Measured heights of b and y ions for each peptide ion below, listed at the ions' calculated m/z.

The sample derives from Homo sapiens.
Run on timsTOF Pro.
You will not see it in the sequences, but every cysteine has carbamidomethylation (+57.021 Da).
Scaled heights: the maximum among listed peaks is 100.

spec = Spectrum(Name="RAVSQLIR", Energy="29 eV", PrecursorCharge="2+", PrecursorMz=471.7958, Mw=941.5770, peak_mz=[288.203, 414.246, 542.305, 616.378, 655.389, 715.446, 768.473, 786.483], i=[77, 64, 100, 97, 97, 51, 26, 26], label=["y2", "b4", "b5", "y5", "b6", "y6", "b7", "y7"])

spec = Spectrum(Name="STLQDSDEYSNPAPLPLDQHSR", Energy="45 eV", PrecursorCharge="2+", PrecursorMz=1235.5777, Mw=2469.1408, peak_mz=[262.151, 399.210, 527.268, 852.432, 876.358, 965.516, 1062.569, 1230.659, 1240.496], i=[54, 54, 26, 69, 56, 31, 85, 56, 100], label=["y2", "y3", "y4", "y7", "b8", "y8", "y9", "y11", "b11"])

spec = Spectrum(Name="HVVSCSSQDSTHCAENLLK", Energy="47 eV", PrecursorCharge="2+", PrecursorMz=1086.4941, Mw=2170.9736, peak_mz=[237.135, 260.197, 336.203, 373.281, 423.235, 487.324, 616.366, 670.298, 687.404, 757.330, 847.434, 885.388, 1000.415, 1085.541, 1087.447, 1172.573, 1287.600, 1415.658], i=[86, 97, 75, 100, 51, 80, 78, 76, 86, 80, 69, 41, 90, 81, 95, 17, 51, 71], label=["b2", "y2", "b3", "y3", "b4", "y4", "y5", "b6", "y6", "b7", "y7", "b8", "b9", "y9", "b10", "y10", "y11", "y12"])